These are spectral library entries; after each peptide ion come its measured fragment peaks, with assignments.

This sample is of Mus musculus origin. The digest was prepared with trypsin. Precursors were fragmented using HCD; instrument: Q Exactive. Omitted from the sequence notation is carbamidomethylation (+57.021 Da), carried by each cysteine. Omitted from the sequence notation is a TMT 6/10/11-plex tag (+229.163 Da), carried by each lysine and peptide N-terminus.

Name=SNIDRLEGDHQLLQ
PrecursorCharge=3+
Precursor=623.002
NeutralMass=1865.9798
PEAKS
615.320=100.0 <b9 2+>
110.072=45.1 <immonium H>
461.911=34.3
683.850=30.8 <b10 2+>
147.077=22.3 <y1>
498.922=19.5
101.072=16.7 <immonium Q>
230.171=13.6 <intact tag>
659.356=11.2 <b4>
456.237=10.4
446.904=9.8
455.908=7.3
260.161=7.2 <y2>
669.852=7.0
579.328=6.5
675.344=6.4 <b10-H2O 2+ isotope>
747.878=6.1 <b11 2+>
175.119=5.9
618.375=5.7
674.844=5.5 <b10-H2O 2+>
521.610=5.2
544.840=5.2
529.296=5.2 <b7 2+>
692.362=4.7
408.233=4.1 <b5 2+>
571.284=4.1
431.246=3.9 <b2>
566.320=3.9
614.820=3.7
493.251=3.7
606.316=3.7 <b9-H2O 2+>
730.384=3.6
492.918=3.4
489.590=3.3
788.934=3.2
251.150=3.1
342.130=3.0
243.134=3.0 <y2-NH3>
376.277=2.9
1090.544=2.8
440.900=2.8
266.125=2.7 <internal HQ>
544.332=2.7 <b3>
450.232=2.7
798.432=2.6 <b5-NH3>
733.880=2.6
359.214=2.5
557.808=2.5 <b8 2+>
166.061=2.4
294.156=2.4
1092.551=2.4
518.295=2.4
661.853=2.3
155.093=2.3
124.087=2.2
516.334=2.2 <a3>
470.760=2.1
1072.509=2.1
515.301=2.1
158.093=2.0
601.340=2.0
739.368=2.0 <b11-NH3 2+>
487.307=2.0
197.129=1.9
Chance of being right: 0.99

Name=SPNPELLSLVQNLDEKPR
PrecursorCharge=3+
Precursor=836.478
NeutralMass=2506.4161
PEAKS
230.170=100.0 <intact tag>
528.298=81.5 <b3>
754.393=61.4 <b5>
317.202=50.5 <b1>
377.700=40.1
379.740=37.4 <y4 2+>
227.103=34.8 <internal PE>
867.477=32.0 <b6>
758.472=31.3 <y4>
434.242=30.0
289.207=29.6 <a1>
340.186=21.5 <internal PEL>
376.276=20.7
272.172=19.7 <y2>
212.103=16.8 <internal PN>
199.108=15.9 <internal PE-CO>
175.119=15.7 <y1>
629.429=15.4 <y3>
369.187=14.5
873.499=14.4 <y5>
1049.584=14.3 <b8-H2O>
1327.752=13.7 <y9>
296.197=13.5
1100.627=13.1 <y7>
1211.661=12.6 <y8-NH3>
1228.685=12.2 <y8>
370.734=11.7 <y4-H2O 2+>
315.219=11.0 <y3 2+>
525.296=10.5
500.303=10.5 <a3>
980.561=9.8 <b7>
986.583=9.6 <y6>
1528.872=9.4 <y11 isotope>
188.160=9.2
1067.593=9.1 <b8>
487.308=9.0 <internal EK>
313.179=9.0
446.244=9.0
176.160=8.6
1527.869=8.4 <y11>
455.318=8.1 <internal KP>
287.192=7.7
726.397=7.3 <a5>
201.123=7.0 <internal LS>
630.369=6.9
559.328=6.9
990.569=6.8 <y15 2+>
664.377=6.6 <y9 2+>
490.784=6.6
1176.155=6.4
614.845=6.3 <y8 2+>
173.149=6.2
438.199=6.0 <internal PNPE>
839.482=6.0 <a6>
255.145=5.9 <y2-NH3>
922.475=5.8
830.806=5.7 <precursor-NH3 3+>
1210.671=5.6 <y8-H2O>
175.156=5.5
363.703=5.4
606.333=5.3 <y8-NH3 2+>
534.300=5.2
167.082=5.1
764.437=5.0 <y11 2+>
Chance of being right: 0.99